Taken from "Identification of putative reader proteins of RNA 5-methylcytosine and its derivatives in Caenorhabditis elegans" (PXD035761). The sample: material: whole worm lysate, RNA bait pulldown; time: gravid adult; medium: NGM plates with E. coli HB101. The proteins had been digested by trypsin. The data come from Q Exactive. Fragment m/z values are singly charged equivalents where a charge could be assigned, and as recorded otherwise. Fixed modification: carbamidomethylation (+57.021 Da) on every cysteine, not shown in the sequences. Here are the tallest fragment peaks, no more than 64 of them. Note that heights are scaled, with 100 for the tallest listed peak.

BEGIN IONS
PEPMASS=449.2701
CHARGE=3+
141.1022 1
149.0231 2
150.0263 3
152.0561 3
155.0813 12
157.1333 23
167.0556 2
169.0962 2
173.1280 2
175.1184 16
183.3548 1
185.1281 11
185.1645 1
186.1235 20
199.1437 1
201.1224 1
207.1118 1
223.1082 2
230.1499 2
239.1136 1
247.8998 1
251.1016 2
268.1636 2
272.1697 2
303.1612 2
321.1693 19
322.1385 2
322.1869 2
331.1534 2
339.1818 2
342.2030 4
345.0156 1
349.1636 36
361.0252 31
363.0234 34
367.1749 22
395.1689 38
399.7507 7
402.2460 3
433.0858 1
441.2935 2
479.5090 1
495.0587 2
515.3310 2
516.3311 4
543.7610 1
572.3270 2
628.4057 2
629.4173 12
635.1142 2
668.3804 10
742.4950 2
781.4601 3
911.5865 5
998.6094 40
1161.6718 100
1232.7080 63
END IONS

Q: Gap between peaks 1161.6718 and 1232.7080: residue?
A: The gap comes to 71.0362. The residue that fits is alanine (A), residue mass 71.0371.

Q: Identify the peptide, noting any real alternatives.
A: LAYSILSGRPIR 0.99

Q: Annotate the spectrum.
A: 157.1333: a2 | 173.1280: internal SI-CO | 175.1184: y1 | 185.1281: b2 | 201.1224: internal SI | 223.1082: internal YS-CO | 251.1016: internal YS | 322.1385: internal AYS | 399.7507: y7²⁺ | 668.3804: y6-NH3 | 781.4601: y7-NH3 | 998.6094: y9 | 1161.6718: y10 | 1232.7080: y11

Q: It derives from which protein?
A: Probable RNA 3'-terminal phosphate cyclase-like protein (ZK1127.5, Q23400), residues 18 to 29.

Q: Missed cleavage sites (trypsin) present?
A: Zero.

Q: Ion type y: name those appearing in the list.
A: y1, y7, y9, y10 and y11.